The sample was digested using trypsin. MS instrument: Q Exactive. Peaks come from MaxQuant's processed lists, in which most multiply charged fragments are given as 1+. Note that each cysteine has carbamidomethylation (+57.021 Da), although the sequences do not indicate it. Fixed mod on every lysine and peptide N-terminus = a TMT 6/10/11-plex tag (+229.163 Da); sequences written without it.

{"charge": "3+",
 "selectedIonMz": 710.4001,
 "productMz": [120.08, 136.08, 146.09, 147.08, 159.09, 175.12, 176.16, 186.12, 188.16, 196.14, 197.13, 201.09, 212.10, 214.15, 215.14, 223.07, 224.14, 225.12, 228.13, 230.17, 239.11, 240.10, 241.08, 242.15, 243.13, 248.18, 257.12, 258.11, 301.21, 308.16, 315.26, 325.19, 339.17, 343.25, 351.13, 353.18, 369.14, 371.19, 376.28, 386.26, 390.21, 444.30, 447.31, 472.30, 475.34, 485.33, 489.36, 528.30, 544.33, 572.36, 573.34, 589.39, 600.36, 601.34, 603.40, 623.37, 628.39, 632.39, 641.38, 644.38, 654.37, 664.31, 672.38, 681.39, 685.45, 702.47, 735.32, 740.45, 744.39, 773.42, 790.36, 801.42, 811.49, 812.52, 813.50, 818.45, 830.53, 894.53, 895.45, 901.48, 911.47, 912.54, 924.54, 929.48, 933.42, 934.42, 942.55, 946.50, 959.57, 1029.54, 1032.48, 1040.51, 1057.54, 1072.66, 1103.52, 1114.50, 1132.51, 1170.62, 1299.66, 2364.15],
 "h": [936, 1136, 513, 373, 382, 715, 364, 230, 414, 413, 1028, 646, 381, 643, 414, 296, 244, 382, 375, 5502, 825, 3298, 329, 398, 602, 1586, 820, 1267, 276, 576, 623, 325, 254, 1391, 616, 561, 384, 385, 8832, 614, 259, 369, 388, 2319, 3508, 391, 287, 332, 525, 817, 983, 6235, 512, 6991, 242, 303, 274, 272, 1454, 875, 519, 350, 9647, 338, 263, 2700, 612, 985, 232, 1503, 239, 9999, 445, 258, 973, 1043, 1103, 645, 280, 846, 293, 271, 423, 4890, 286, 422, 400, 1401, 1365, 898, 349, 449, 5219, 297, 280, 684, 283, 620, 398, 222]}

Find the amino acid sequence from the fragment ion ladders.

The precursor appears at m/z 710.4001 with charge 3+; its neutral mass is 2128.178 Da.

y series (read from the C-terminus; start 19.018, water plus a proton):
y1 376.28: +357.26 = K(+229.16)
y2 475.34: +99.06 = V
y3 589.39: +114.05 = N
y4 702.47: +113.08 = L/I
y5 830.53: +128.06 = Q
y6 959.57: +129.04 = E
y7 1072.66: +113.09 = L/I
From the last y ion to the whole peptide (MH+): 1056.53 = a stretch that the mass alone does not identify

b ions read from the N-terminal end; the starting point is a proton (1.007):
b1 343.25: +342.24 = L/I with the terminal +229.16
b2 472.30: +129.05 = E
b3 601.34: +129.04 = E
b4 672.38: +71.04 = A
b5 801.42: +129.04 = E
b6 929.48: +128.06 = Q
b7 1057.54: +128.06 = Q
b8 1170.62: +113.08 = L/I
b9 1299.66: +129.04 = E

Match = LEEAEQQIEQLNVK, mass (calc.) = 2128.178 Da. These steps cannot tell L from I.

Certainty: secure
Annotation: 376.28 y1+; 475.34 y2+; 589.39 y3+; 702.47 y4+; 830.53 y5+; 959.57 y6+; 1072.66 y7+; 343.25 b1+; 472.30 b2+; 601.34 b3+; 672.38 b4+; 801.42 b5+; 929.48 b6+; 1057.54 b7+; 1170.62 b8+; 1299.66 b9+; 572.36 y3-NH3+; 685.45 y4-NH3+; 813.50 y5-NH3+; 942.55 y6-NH3+; 654.37 b4-H2O+; 911.47 b6-H2O+; 1040.51 b7-NH3+; 315.26 a1+; 444.30 a2+; 573.34 a3+; 644.38 a4+; 773.42 a5+; 901.48 a6+; 1029.54 a7+; 201.09 internal-EA; 214.15 internal-QI-CO; 215.14 internal-IE-CO; 225.12 internal-IE-H2O; 228.13 internal-LN; 240.10 internal-EQ-H2O; 242.15 internal-QI; 243.13 internal-IE; 257.12 internal-QQ; 258.11 internal-EQ; 353.18 internal-QIE-H2O; 371.19 internal-QIE; 230.17 tag ion